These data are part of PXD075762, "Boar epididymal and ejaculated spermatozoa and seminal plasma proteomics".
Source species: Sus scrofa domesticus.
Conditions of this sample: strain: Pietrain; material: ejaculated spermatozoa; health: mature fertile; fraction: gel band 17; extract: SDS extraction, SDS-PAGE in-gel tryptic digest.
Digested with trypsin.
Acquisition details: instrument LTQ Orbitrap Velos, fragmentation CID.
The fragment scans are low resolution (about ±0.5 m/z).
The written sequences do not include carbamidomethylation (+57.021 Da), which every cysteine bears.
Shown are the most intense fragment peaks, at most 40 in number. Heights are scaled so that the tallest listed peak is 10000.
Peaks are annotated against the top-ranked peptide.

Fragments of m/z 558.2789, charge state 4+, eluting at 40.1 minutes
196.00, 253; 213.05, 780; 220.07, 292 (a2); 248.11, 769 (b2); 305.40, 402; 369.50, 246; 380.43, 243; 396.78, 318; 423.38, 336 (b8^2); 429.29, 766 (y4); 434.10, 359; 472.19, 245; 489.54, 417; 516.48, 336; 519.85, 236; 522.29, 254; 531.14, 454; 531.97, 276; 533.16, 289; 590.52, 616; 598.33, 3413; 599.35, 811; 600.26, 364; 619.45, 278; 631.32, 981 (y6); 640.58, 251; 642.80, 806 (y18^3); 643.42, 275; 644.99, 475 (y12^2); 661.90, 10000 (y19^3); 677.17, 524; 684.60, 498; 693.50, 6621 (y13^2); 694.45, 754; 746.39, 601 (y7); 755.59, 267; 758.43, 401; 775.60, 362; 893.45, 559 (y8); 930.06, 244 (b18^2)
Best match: SCGGVLRDPPGKIFN(deam)SDGPQK [very strong, 98%]
Calculated mass: 2229.0848 Da
Precursor error: +0.8 ppm
Share of listed intensity explained: 62%
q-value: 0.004
Neutral mass: 2229.086 Da